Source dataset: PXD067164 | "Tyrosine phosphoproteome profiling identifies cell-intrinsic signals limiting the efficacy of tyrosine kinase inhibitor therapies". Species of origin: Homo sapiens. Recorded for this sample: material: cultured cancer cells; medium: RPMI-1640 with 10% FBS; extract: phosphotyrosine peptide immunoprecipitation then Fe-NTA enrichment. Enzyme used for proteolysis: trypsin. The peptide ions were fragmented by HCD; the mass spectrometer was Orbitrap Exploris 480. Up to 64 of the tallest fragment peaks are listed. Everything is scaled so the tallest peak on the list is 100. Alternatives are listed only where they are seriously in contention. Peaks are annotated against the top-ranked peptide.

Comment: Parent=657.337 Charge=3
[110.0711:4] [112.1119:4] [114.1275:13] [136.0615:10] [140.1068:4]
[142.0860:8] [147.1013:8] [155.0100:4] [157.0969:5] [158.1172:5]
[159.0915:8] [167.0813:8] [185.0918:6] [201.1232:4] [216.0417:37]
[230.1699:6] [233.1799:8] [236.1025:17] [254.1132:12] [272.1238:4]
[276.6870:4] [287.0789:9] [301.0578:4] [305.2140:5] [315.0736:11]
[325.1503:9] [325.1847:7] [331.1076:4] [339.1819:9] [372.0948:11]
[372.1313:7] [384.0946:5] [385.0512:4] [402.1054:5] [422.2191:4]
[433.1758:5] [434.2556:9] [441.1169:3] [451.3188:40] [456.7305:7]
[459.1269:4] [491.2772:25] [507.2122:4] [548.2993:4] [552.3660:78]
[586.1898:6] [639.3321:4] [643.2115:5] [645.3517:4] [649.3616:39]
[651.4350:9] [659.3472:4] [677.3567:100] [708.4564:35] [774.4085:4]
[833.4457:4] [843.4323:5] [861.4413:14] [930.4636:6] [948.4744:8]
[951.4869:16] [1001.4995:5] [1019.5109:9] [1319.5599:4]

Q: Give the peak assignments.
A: y1 +K[TMTpro] = 451.3188, y2 +T = 552.3660, y2++ = 276.6870, y3 +V = 651.4350, y4 +G = 708.4564, y5 +Y[Phospho] = 951.4869, b1 +[TMTpro]-E = 434.2556, b2 +G = 491.2772, b3 +W = 677.3567, b4 +P = 774.4085, b5 +S = 861.4413, b6 +S = 948.4744, b7 +A = 1019.5109, b9 +Y[Phospho]G = 1319.5599, b3-H2O = 659.3472, b5-H2O = 843.4323, b6-H2O = 930.4636, b7-H2O = 1001.4995, a3 = 649.3616, a5 = 833.4457, internal GV = 157.0969, internal PS-H2O = 167.0813, internal PS = 185.0918, internal VT = 201.1232, internal PSS-H2O = 254.1132, internal PSS = 272.1238, internal AY[Phospho]-CO = 287.0789, internal Y[Phospho]G = 301.0578, internal AY[Phospho] = 315.0736, internal AY[Phospho]G = 372.0948, internal SAY[Phospho]-H2O = 384.0946, internal SAY[Phospho] = 402.1054, internal SAY[Phospho]G = 459.1269, internal PSSAY[Phospho] = 586.1898, internal PSSAY[Phospho]G = 643.2115, imm. W = 159.0915, imm. Y(ph) = 216.0417, whole tag = 305.2140

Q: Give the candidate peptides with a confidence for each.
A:
#1 [TMTpro]-EGWPSSAY[Phospho]GVTK[TMTpro] 99%